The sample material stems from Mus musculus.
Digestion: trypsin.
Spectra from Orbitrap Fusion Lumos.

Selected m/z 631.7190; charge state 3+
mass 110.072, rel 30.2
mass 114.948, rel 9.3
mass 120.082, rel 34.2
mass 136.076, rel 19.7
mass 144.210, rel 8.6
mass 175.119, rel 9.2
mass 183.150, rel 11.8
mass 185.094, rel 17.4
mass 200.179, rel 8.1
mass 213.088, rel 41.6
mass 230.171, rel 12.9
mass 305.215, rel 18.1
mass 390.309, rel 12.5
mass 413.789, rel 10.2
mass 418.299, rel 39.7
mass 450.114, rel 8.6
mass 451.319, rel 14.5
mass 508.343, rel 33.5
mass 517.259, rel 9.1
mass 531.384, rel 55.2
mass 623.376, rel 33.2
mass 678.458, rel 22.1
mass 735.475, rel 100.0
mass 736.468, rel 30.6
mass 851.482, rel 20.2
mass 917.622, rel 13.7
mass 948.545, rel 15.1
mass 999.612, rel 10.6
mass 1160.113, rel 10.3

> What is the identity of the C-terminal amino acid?
K (lysine).

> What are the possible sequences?
(+304.21)-LLFGPLPDLDGK(+304.21) [0.99]

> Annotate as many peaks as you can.
| m/z | ion |
|---|---|
| 120.082 | immonium F |
| 185.094 | PD-CO internal |
| 213.088 | PD internal |
| 305.215 | cleaved tag |
| 390.309 | a1 |
| 418.299 | b1 |
| 451.319 | y1 |
| 508.343 | y2 |
| 531.384 | b2 |
| 623.376 | y3 |
| 678.458 | b3 |
| 735.475 | b4 |
| 851.482 | y5 |
| 948.545 | y6 |

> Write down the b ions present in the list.
b1, b2, b3 and b4.

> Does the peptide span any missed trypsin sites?
The peptide contains none.

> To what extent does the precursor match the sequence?
theoretical_mz=631.7162; error=+4.4 ppm.